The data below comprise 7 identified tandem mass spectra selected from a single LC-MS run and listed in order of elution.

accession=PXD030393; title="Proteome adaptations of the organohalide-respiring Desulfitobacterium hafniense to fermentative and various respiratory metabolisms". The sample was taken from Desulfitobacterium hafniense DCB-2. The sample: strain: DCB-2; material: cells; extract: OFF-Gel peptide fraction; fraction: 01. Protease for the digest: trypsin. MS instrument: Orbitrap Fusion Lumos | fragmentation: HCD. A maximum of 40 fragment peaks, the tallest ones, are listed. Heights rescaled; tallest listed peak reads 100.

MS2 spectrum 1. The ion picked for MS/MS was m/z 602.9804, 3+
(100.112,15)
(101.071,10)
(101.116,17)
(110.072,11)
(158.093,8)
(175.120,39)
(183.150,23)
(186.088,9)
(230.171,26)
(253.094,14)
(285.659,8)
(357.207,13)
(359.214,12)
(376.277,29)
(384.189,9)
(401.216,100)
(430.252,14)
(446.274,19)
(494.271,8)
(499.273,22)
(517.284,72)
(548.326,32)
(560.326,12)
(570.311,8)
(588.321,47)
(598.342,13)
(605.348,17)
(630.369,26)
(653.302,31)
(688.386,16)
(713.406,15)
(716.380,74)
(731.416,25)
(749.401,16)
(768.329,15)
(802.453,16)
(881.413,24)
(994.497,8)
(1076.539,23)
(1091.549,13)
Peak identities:
| m/z | ion |
|---|---|
| 401.216 | y3 |
| 716.380 | b5 |
| 517.284 | b3 |
| 588.321 | b4 |
| 175.120 | y1 |
| 653.302 | y5 |
| 230.171 | tag ion |
| 881.413 | y7 |
| 499.273 | b3-H2O |
| 688.386 | a5 |
| 768.329 | y6 |
| 253.094 | int(DH) |
| 430.252 | b2 |
| 1091.549 | y9 |
| 560.326 | a4 |
| 359.214 | b1 |
| 110.072 | H immonium |
| 101.071 | Q immonium |
| 384.189 | y3-NH3 |
| 994.497 | y8 |
| 158.093 | y1-NH3 |
| 570.311 | b4-H2O |
Sequence: [TMT6plex]-EASAQPILDHDPER
ID confidence: 99%
Explained intensity: 64%

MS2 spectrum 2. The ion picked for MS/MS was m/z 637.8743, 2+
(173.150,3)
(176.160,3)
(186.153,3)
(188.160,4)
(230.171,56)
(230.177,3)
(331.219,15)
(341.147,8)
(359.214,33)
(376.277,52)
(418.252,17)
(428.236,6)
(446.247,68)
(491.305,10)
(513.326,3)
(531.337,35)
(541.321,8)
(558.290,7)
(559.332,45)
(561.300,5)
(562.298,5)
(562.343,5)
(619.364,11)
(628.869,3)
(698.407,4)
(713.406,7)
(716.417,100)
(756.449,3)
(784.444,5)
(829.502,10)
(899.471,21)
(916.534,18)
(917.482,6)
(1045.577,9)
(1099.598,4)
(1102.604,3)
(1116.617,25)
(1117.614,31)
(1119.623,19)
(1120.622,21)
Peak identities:
| m/z | ion |
|---|---|
| 716.417 | y5 |
| 446.247 | b2 |
| 230.171 | tag ion |
| 376.277 | y1 |
| 559.332 | b3 |
| 531.337 | a3 |
| 359.214 | b1 |
| 899.471 | b7 |
| 916.534 | y7 |
| 418.252 | a2 |
| 331.219 | a1 |
| 619.364 | y4 |
| 829.502 | y6 |
| 491.305 | y2 |
| 341.147 | int(PGAD) |
| 541.321 | b3-H2O |
| 713.406 | b5 |
| 428.236 | b2-H2O |
| 562.343 | y3 |
| 784.444 | b6 |
| 698.407 | y5-H2O |
| 628.869 | parent-H2O++ |
| 756.449 | a6 |
Sequence: [TMT6plex]-ESLPGADK[TMT6plex]
ID confidence: 99%
Explained intensity: 78%

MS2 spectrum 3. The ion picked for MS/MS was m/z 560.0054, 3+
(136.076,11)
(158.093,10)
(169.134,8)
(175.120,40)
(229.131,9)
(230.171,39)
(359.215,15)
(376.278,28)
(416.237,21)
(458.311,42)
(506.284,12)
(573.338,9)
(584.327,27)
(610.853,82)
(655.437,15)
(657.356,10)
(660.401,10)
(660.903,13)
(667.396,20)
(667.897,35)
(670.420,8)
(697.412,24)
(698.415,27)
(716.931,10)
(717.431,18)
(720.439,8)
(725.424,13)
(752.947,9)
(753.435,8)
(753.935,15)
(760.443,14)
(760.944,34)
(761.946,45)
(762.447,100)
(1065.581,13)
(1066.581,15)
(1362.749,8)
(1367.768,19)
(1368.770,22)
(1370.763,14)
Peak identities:
| m/z | ion |
|---|---|
| 610.853 | b6++ |
| 458.311 | y4 |
| 175.120 | y1 |
| 230.171 | tag ion |
| 667.396 | b7++ |
| 359.215 | b1 |
| 660.903 | y9++ 13C |
| 506.284 | b2 |
| 660.401 | y9++ |
| 158.093 | y1-NH3 |
| 716.931 | b8++ |
| 573.338 | y5 |
| 229.131 | y2-NH3 |
Sequence: [TMT6plex]-EFLK[TMT6plex]EDLVAR
ID confidence: 99%
Explained intensity: 36%

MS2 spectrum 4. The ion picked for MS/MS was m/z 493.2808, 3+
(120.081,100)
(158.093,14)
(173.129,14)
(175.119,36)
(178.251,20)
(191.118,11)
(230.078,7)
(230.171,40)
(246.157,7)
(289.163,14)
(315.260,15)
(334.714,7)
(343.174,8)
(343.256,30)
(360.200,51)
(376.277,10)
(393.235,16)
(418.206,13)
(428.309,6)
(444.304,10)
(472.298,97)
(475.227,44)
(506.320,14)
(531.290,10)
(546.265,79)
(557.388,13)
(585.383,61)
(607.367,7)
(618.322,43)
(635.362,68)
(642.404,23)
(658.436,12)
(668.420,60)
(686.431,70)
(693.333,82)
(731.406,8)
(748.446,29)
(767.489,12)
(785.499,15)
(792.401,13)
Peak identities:
| m/z | ion |
|---|---|
| 120.081 | F immonium |
| 472.298 | b2 |
| 693.333 | y6 |
| 546.265 | y5 |
| 686.431 | b4 |
| 585.383 | b3 |
| 668.420 | b4-H2O |
| 360.200 | y3 |
| 475.227 | y4 |
| 230.171 | tag ion |
| 175.119 | y1 |
| 343.256 | b1 |
| 785.499 | b5 |
| 315.260 | a1 |
| 158.093 | y1-NH3 |
| 792.401 | y7 |
| 557.388 | a3 |
| 767.489 | b5-H2O |
| 658.436 | a4 |
| 444.304 | a2 |
| 343.174 | y3-NH3 |
| 230.078 | int(DN) |
| 246.157 | y2 |
Sequence: [TMT6plex]-IELTVFADNAR
ID confidence: 99%
Explained intensity: 74%

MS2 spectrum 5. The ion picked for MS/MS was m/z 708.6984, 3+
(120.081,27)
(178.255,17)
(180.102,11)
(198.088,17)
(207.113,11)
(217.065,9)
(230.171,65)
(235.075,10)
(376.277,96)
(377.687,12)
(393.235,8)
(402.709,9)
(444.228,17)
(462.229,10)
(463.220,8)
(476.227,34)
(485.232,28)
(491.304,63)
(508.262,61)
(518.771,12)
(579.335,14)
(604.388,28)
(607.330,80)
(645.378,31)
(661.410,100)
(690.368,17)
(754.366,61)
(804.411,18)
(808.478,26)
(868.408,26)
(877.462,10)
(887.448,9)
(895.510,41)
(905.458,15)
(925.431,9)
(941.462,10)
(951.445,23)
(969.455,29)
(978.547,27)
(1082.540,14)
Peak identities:
| m/z | ion |
|---|---|
| 661.410 | y4 |
| 376.277 | y1 |
| 607.330 | b3 |
| 230.171 | tag ion |
| 491.304 | y2 |
| 754.366 | b4 |
| 508.262 | b2 |
| 895.510 | y6 |
| 969.455 | b6 |
| 604.388 | y3 |
| 978.547 | y7-CH4SO |
| 120.081 | F immonium |
| 868.408 | b5 |
| 808.478 | y5 |
| 951.445 | b6-H2O |
| 804.411 | b5-CH4SO |
| 690.368 | b4-CH4SO |
| 905.458 | b6-CH4SO |
| 1082.540 | b7 |
| 579.335 | a3 |
| 235.075 | int(M[Oxidation]S) |
| 941.462 | a6 |
| 217.065 | int(M[Oxidation]S-H2O) |
| 393.235 | b1 |
Sequence: [TMT6plex]-YDVM[Oxidation]NTLM[Oxidation]SFGLDK[TMT6plex]
ID confidence: 99%
Explained intensity: 78%

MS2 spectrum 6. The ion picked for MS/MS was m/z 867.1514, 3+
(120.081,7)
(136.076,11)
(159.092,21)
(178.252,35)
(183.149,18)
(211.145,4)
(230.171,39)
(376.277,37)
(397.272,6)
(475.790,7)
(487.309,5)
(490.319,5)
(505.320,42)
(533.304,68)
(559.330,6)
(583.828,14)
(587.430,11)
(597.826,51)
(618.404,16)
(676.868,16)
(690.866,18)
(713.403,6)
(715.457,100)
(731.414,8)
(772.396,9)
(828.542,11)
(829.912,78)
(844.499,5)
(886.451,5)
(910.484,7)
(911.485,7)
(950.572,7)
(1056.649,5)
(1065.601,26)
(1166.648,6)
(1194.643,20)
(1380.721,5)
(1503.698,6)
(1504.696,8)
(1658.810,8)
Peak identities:
| m/z | ion |
|---|---|
| 715.457 | y4 |
| 829.912 | b9++ |
| 533.304 | b5++ |
| 597.826 | b6++ |
| 505.320 | y2 |
| 230.171 | tag ion |
| 376.277 | y1 |
| 1065.601 | b5 |
| 159.092 | W immonium |
| 1194.643 | b6 |
| 183.149 | int(LP-CO) |
| 690.866 | b7++ |
| 618.404 | y3 |
| 828.542 | y5 |
| 587.430 | b1 |
| 136.076 | Y immonium |
| 772.396 | b8++ |
| 1658.810 | b9 |
| 950.572 | b4 |
| 475.790 | b4++ |
| 1166.648 | a6 |
| 487.309 | y2-H2O |
| 1380.721 | b7 |
| 886.451 | b10++ |
| 1056.649 | y7 |
| 211.145 | int(LP) |
Sequence: [TMT6plex]-K[TMT6plex]AYEDEWYDLLPIEK[TMT6plex]
ID confidence: 99%
Explained intensity: 82%

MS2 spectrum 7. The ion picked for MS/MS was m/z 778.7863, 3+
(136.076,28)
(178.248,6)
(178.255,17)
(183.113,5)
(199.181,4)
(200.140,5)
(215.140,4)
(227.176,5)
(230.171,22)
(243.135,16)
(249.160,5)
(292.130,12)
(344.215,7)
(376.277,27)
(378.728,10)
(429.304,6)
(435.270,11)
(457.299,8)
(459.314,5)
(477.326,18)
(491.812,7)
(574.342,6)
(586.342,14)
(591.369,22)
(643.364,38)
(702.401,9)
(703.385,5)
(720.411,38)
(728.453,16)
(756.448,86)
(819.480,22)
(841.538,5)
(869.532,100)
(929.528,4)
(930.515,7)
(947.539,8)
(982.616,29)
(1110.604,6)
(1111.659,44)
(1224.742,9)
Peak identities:
| m/z | ion |
|---|---|
| 869.532 | b6 |
| 756.448 | b5 |
| 1111.659 | b8 |
| 720.411 | y4 |
| 643.364 | b4 |
| 982.616 | b7 |
| 136.076 | Y immonium |
| 376.277 | y1 |
| 591.369 | y3 |
| 230.171 | tag ion |
| 819.480 | y5 |
| 477.326 | y2 |
| 728.453 | a5 |
| 243.135 | int(IE) |
| 586.342 | b3 |
| 292.130 | int(YQ) |
| 1224.742 | b9 |
| 702.401 | y4-H2O |
| 947.539 | y6 |
| 457.299 | b2 |
| 930.515 | y6-NH3 |
| 344.215 | b1 |
| 574.342 | y3-NH3 |
| 1110.604 | y7 |
| 429.304 | a2 |
| 841.538 | a6 |
| 703.385 | y4-NH3 |
| 227.176 | int(LL) |
| 459.314 | y2-H2O |
| 199.181 | int(LL-CO) |
| 215.140 | int(IE-CO) |
| 929.528 | y6-H2O |
Sequence: [TMT6plex]-NIEGLLLELYQVENTK[TMT6plex]
ID confidence: 99%
Explained intensity: 91%